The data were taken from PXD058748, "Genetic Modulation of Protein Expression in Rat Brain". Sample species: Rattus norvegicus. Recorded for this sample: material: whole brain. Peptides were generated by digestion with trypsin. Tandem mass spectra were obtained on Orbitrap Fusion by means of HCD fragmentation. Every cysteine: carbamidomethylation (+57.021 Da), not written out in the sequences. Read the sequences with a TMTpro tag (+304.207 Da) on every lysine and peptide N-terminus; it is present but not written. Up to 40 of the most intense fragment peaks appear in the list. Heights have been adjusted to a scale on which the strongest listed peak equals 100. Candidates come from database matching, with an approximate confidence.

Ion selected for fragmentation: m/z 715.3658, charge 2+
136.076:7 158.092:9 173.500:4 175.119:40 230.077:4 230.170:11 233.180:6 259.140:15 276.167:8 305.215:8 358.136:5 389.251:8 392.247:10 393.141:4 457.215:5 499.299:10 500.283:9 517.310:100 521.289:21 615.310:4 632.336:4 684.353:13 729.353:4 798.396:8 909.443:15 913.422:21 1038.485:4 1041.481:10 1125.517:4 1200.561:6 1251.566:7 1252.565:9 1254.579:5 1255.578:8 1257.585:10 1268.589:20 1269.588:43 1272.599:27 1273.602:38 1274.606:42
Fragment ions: 175.119 y1, 276.167 y2, 389.251 y3, 517.310 y4, 632.336 y5, 909.443 y7, 1038.485 y8, 392.247 b1, 521.289 b2, 684.353 b3, 798.396 b4, 913.422 b5, 1041.481 b6, 158.092 y1-17, 259.140 y2-17, 499.299 y4-18, 500.283 y4-17, 615.310 y5-17, 729.353 y6-17, 230.077 int ND, 358.136 int NDQ, 393.141 int YND, 136.076 Y immonium, 305.215 intact tag
Possible peptides:
1) SEYNDQLTR, 99%
Mods: only the fixed ones
Theoretical neutral mass: 1428.7170 Da
Share of listed intensity explained: 58%
Bond coverage: 8 of 8
Order not fixed by the main ion series: none